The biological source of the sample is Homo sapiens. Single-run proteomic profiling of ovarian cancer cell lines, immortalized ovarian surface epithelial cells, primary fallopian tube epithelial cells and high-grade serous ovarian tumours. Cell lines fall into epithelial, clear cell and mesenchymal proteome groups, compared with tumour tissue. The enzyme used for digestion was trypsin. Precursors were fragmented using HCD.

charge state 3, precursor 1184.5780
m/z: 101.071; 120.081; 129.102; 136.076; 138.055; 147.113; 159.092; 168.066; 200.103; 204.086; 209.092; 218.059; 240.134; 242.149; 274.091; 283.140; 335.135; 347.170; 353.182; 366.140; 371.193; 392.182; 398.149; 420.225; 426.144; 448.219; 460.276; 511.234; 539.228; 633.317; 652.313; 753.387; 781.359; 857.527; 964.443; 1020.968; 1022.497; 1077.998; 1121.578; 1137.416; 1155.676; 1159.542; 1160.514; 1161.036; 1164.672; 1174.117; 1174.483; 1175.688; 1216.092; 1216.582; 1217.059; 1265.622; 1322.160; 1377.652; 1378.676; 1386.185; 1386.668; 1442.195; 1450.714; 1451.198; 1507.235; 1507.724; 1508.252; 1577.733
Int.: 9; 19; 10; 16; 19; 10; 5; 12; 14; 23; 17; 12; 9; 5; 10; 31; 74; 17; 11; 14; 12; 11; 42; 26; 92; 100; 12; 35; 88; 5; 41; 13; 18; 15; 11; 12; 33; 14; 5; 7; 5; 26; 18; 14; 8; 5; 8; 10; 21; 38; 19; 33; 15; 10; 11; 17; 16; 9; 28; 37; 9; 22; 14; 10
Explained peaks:
147.113,y1+ +K
460.276,y4+ +ALE
857.527,y7+ +RLQ
1577.733,y13+
1077.998,y17++
1159.542,y18++ +Y
1216.092,y19++ +L
1265.622,y20++ +V
1322.160,y21++ +L
1386.185,y22++ +Q
1450.714,y23++ +E
1507.235,y24++ +L
209.092,b2+ +(pyro)-QP
426.144,b4+ +GC(cam)
539.228,b5+ +L
652.313,b6+ +L
781.359,b7+ +E
1022.497,b9+ +QL
1121.578,b10+ +V
129.102,y1-H2O+
1377.652,y22-NH3++
1442.195,y23-NH3++
398.149,a4+
511.234,a5+
200.103,internal QA
218.059,internal GC(cam)
242.149,internal QL
353.182,internal LEQ-H2O
371.193,internal LEQ
392.182,internal LYD
101.071,Q immonium
136.076,Y immonium
159.092,W immonium
1507.724,y24++ iso1
Assignment: (pyro)-QPGC(cam)LLEQLVLYDIYWSEEMEDRLQALEK
How sure: 99%
Elemental formula: C159H243N37O51S2; Explained intensity: 55%; Cleavages seen: 14 of 28; Protein: Ribonuclease inhibitor (RNH1, P13489); Protein positions: 424-452; Neutral mass: 3550.712 Da